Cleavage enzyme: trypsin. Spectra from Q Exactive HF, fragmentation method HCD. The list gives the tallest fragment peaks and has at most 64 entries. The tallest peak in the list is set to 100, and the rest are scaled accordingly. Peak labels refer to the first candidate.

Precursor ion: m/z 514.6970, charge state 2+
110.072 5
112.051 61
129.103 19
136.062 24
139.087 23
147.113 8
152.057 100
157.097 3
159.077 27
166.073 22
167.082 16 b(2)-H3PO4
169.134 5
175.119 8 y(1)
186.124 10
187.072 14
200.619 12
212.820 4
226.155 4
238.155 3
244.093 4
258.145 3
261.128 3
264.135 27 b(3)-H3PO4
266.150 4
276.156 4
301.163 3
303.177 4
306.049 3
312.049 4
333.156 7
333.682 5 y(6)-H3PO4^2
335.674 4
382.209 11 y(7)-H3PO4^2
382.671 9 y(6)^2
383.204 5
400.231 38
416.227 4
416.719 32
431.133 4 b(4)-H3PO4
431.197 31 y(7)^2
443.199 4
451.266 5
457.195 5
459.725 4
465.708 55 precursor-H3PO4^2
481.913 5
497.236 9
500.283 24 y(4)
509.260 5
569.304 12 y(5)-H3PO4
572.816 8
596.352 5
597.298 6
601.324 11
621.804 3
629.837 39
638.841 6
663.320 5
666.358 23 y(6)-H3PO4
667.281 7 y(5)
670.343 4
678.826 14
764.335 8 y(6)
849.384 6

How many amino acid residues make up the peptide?
Its length is 8 residues.

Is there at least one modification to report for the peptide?
Yes, the peptide is modified: phosphorylation on S1 and phosphorylation on S4.

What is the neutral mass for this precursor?
The calculation (m/z − 1.00728) × 2 returns 1027.379 Da.

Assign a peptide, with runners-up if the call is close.
S(+79.97)PPS(+79.97)PVER, probability 99%

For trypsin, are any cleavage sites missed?
None present.

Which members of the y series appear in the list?
y1, y4, y5, y6 and y7.

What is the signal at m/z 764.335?
m/z 764.335 is labelled y(6), which refers to the last 6 residues (PSPVER), charge 1+.

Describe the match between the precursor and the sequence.
The calculated m/z comes out at 514.6961, for an error of +1.7 ppm.